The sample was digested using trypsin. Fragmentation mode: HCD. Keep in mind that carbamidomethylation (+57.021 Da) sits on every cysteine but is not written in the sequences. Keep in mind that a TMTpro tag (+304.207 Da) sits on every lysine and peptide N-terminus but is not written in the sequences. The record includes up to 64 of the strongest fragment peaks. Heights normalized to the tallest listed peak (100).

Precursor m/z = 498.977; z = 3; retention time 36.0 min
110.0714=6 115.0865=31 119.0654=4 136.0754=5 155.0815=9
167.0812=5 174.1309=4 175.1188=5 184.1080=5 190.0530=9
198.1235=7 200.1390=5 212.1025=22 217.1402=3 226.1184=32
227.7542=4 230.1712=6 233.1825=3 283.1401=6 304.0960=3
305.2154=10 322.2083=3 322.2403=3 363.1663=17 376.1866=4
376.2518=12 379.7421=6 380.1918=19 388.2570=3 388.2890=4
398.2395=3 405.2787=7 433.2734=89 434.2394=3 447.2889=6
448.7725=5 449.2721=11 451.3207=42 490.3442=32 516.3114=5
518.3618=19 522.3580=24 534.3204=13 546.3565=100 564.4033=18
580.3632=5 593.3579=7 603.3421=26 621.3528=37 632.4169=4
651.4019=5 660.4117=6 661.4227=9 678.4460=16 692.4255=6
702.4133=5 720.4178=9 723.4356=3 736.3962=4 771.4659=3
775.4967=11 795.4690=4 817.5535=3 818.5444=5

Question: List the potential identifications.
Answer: AASSVPNLK 0.99

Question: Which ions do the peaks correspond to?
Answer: 451.32 [y1] | 621.35 [b4] | 603.34 [b4-H2O] | 564.40 [y2] | 678.45 [y3] | 534.32 [b3] | 376.25 [b1] | 775.50 [y4] | 305.22 [tag ion] | 661.42 [y3-NH3] | 720.42 [b5] | 593.36 [a4] | 447.29 [b2] | 379.74 [y4-NH3^2+] | 692.43 [a5] | 516.31 [b3-H2O] | 702.41 [b5-H2O] | 388.26 [y4^2+]

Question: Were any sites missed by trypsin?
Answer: No, none.

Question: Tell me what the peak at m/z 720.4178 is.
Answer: The signal at m/z 720.4178 is annotated b5: the first 5 residues (AASSV), charge 1+.